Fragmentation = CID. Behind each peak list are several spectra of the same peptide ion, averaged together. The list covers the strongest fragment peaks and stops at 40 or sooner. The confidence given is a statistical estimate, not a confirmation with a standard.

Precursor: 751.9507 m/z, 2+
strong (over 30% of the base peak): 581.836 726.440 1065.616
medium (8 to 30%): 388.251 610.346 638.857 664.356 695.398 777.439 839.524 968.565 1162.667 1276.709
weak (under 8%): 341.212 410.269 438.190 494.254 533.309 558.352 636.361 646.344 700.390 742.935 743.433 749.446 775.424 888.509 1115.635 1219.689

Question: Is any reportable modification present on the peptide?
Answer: No, nothing to report.

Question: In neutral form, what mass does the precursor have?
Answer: It comes to 1501.887 Da, via (m/z − 1.00728) × 2.

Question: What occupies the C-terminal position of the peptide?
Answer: Lysine, written K.

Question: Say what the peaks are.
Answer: 341.212 (b(4)), 388.251 (y(3)), 533.309 (y(10)++), 558.352 (y(5)), 581.836 (y(11)++), 610.346 (y(12)++), 636.361 (a(7)), 638.857 (y(13)++), 646.344 (b(7)-H2O), 664.356 (b(7)), 695.398 (y(14)++), 726.440 (y(7)), 742.935 (precursor-H2O++), 743.433 (precursor-NH3++), 749.446 (a(8)), 777.439 (b(8)), 839.524 (y(8)), 968.565 (y(9)), 1065.616 (y(10)), 1115.635 (b(12)), 1162.667 (y(11)), 1219.689 (y(12)), 1276.709 (y(13))

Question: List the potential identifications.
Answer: LLGGPPELPAGLLQK
Est. probability: 0.99
Not ruled out: none in contention

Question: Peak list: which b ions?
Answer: b4, b7, b8 and b12.

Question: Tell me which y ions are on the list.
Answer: y3, y5, y7, y8, y9, y10, y11, y12, y13 and y14.